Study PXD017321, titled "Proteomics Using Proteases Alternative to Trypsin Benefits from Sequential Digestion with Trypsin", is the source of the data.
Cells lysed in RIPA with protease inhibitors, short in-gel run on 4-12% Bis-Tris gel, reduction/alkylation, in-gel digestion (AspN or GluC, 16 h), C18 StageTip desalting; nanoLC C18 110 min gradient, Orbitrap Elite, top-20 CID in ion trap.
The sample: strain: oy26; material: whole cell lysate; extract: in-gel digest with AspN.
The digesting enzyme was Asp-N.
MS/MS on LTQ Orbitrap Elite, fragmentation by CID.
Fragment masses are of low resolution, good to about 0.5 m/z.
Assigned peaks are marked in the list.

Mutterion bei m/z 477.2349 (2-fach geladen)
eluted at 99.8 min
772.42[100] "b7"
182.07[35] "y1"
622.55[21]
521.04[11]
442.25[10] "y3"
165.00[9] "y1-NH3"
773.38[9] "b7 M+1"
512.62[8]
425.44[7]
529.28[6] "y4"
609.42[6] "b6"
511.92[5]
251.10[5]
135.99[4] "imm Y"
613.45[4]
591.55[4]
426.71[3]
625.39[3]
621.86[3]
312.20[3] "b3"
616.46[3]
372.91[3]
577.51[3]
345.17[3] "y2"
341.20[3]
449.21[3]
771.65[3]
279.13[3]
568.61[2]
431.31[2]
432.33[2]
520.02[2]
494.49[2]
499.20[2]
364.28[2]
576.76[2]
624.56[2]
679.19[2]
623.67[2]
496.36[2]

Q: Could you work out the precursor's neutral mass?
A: Taking the proton mass 1.00728 off the m/z and then multiplying by 2 gives 952.455 Da.

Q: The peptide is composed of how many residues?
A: The peptide has 8 residues.

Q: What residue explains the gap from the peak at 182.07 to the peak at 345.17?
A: The separation is 163.10, consistent with tyrosine (Y) at residue mass 163.06.

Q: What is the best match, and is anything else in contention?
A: {"DPVISPYY": "confident"}

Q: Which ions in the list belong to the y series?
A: y1, y2, y3 and y4.